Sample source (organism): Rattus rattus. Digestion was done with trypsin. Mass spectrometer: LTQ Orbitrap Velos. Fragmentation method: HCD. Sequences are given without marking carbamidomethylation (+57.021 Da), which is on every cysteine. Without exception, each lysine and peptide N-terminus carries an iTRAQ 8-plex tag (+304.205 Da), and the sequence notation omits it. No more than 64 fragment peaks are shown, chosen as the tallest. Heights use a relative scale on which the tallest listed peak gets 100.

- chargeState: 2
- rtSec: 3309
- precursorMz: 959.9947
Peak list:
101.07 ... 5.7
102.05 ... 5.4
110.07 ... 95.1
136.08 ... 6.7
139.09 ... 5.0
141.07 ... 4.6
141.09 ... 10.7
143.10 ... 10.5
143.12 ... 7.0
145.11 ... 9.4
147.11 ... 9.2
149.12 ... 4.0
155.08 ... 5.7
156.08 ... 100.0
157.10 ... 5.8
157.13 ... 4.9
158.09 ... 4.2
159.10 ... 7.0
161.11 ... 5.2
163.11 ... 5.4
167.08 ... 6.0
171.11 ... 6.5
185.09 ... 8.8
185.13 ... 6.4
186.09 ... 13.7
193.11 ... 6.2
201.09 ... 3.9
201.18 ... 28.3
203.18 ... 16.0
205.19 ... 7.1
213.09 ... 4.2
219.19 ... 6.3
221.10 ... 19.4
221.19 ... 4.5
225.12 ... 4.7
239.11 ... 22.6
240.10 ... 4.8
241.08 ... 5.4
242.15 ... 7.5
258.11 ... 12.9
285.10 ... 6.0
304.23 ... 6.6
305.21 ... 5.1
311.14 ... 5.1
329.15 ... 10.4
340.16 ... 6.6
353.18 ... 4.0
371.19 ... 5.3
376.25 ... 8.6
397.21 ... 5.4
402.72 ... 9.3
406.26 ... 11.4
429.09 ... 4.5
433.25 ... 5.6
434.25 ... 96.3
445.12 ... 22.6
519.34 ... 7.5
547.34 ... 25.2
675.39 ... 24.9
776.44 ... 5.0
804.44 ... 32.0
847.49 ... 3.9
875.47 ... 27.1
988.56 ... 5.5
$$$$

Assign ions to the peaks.
156.08 [y(1) +H]; 434.25 [b(1) +E]; 547.34 [b(2) +I]; 675.39 [b(3) +Q]; 804.44 [b(4) +E]; 875.47 [b(5) +A]; 988.56 [b(6) +I]; 239.11 [y(2)-CH4SO]; 285.10 [y(2)-H2O]; 340.16 [y(3)-CH4SO]; 406.26 [a(1)]; 519.34 [a(2)]; 776.44 [a(4)]; 847.49 [a(5)]; 143.12 [internal-AV-CO]; 157.13 [internal-AI-CO]; 158.09 [internal-AN-CO]; 171.11 [internal-AV]; 185.13 [internal-AI]; 186.09 [internal-AN]; 201.09 [internal-EA]; 240.10 [internal-QE-H2O]; 242.15 [internal-IQ]; 258.11 [internal-QE]; 311.14 [internal-QEA-H2O]; 329.15 [internal-QEA]; 353.18 [internal-IQE-H2O]; 371.19 [internal-IQE]; 101.07 [Q immonium]; 102.05 [E immonium]; 110.07 [H immonium]; 305.21 [cleaved tag]

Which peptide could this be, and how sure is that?
EIQEAIAVANATTM(+15.99)H - 99%

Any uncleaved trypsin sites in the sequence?
Zero missed sites.

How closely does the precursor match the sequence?
The mass error is -1.3 ppm, as the calculated m/z is 959.9959.